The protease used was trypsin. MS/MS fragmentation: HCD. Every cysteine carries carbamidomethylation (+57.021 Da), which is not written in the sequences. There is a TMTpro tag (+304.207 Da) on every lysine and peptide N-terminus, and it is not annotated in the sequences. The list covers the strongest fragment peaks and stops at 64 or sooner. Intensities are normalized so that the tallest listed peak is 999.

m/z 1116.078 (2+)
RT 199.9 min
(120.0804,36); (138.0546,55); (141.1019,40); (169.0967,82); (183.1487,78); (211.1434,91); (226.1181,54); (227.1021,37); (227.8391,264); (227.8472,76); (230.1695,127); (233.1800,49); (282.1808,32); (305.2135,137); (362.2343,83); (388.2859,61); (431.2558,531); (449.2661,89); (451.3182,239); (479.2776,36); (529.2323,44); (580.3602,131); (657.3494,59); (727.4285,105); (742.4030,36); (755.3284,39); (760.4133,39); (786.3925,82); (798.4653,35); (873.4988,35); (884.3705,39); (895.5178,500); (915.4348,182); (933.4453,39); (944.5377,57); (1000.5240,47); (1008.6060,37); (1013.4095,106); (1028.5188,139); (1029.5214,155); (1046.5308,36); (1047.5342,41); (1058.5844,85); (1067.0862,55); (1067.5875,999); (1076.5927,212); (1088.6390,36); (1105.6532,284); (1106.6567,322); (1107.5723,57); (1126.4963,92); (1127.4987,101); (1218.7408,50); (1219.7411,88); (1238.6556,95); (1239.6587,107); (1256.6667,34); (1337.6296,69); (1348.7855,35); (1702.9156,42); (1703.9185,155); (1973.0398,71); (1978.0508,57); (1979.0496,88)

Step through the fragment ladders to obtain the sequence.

The precursor m/z of 1116.078 at charge 2+ translates to a neutral mass of 2230.141 Da.

y fragments, read from the C-terminus, starting with one water and one proton (19.018):
y1 451.3182: +432.3004 = K(+304.21)
y2 580.3602: +129.0420 = E
y3 727.4285: +147.0683 = F
y4 798.4653: +71.0368 = A
y5 895.5178: +97.0525 = P
y6 1008.6060: +113.0882 = L/I
y7 1105.6532: +97.0472 = P
y8 1218.7408: +113.0876 = L/I
y? 1702.9156: +484.1748 = a gap, not read here
Last y -> MH+ (whole peptide): 528.23 = a gap, not read here

b ladder from the N-terminus, baseline proton = 1.007:
b1 362.2343: +361.2270 = G with the terminal +304.21
b2 529.2323: +166.9980 = S(+79.97)
b4 755.3284: +226.0961 = possibly E + P
b5 884.3705: +129.0421 = E
b6 1013.4095: +129.0390 = E
b7 1126.4963: +113.0868 = L/I

These steps get as far as GS(ph)[226.0961 Da]EELPLPAFEK, leaving the gaps open. Leu and Ile weigh the same, so both are written L.

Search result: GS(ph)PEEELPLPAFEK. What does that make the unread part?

226.0961 = PE (calculated 226.095)
Calculated mass 2230.142 Da; observed 2230.141 Da.

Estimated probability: 99%
Peak labels: 451.3182 y(1)+, 580.3602 y(2)+, 727.4285 y(3)+, 798.4653 y(4)+, 895.5178 y(5)+, 1008.6060 y(6)+, 1105.6532 y(7)+, 1218.7408 y(8)+, 1702.9156 y(12)+, 362.2343 b(1)+, 529.2323 b(2)+, 755.3284 b(4)+, 884.3705 b(5)+, 1013.4095 b(6)+, 1126.4963 b(7)+, 431.2558 b(2)-H3PO4+, 657.3494 b(4)-H3PO4+, 786.3925 b(5)-H3PO4+, 915.4348 b(6)-H3PO4+, 1028.5188 b(7)-H3PO4+, 1238.6556 b(9)-H3PO4+, 1067.0862 prec-H3PO4++, 141.1019 PA-CO internal, 169.0967 PA internal, 183.1487 LP-CO internal, 211.1434 LP internal, 227.1021 PE internal, 282.1808 LPA internal, 120.0804 F immonium, 305.2135 tag ion, 1029.5214 b(7)-H3PO4+ 13C, 1106.6567 y(7)+ 13C, 1127.4987 b(7)+ 13C, 1239.6587 b(9)-H3PO4+ 13C